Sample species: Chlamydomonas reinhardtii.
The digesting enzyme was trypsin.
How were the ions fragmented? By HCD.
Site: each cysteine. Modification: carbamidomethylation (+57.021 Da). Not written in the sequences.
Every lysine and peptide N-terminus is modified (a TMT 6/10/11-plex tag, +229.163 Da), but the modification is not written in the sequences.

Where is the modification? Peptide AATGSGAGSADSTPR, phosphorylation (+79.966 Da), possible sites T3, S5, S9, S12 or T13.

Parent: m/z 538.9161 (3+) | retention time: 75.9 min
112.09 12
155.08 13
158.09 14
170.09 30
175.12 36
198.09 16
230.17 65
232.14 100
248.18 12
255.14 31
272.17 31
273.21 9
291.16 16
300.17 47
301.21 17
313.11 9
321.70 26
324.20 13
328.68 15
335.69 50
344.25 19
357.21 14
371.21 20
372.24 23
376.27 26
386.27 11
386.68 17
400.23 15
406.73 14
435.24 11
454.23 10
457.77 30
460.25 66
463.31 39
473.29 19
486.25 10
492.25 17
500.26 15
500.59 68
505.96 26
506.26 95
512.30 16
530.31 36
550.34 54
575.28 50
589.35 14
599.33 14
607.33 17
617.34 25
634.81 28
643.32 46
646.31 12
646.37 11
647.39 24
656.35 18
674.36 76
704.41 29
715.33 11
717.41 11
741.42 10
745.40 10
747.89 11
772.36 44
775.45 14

S9 fits y4 at 460.25, y5 at 575.28 and y6 at 646.31; the alternative, S12, fails to. The site that agrees with b5 at 617.34, b6 at 674.36 and b7 at 745.40 is S9 and not S5. A modification at S9 accounts for y4 at 460.25, y5 at 575.28 and y6 at 646.31, whereas one at T13 does not. It is on S9, making the peptide AATGSGAGS[Phospho]ADSTPR.

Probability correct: 99%
Fragment annotation:
* 175.12 = y1
* 272.17 = y2
* 460.25 = y4
* 575.28 = y5
* 646.31 = y6
* 301.21 = b1
* 372.24 = b2
* 473.29 = b3
* 530.31 = b4
* 617.34 = b5
* 674.36 = b6
* 745.40 = b7
* 158.09 = y1-NH3
* 255.14 = y2-NH3
* 715.33 = y7-H3PO4
* 772.36 = y8-H3PO4
* 386.68 = y8-H3PO4 2+
* 512.30 = b4-H2O
* 599.33 = b5-H2O
* 656.35 = b6-H2O
* 273.21 = a1
* 344.25 = a2
* 589.35 = a5
* 646.37 = a6
* 717.41 = a7
* 112.09 = immonium R-NH3
* 230.17 = whole tag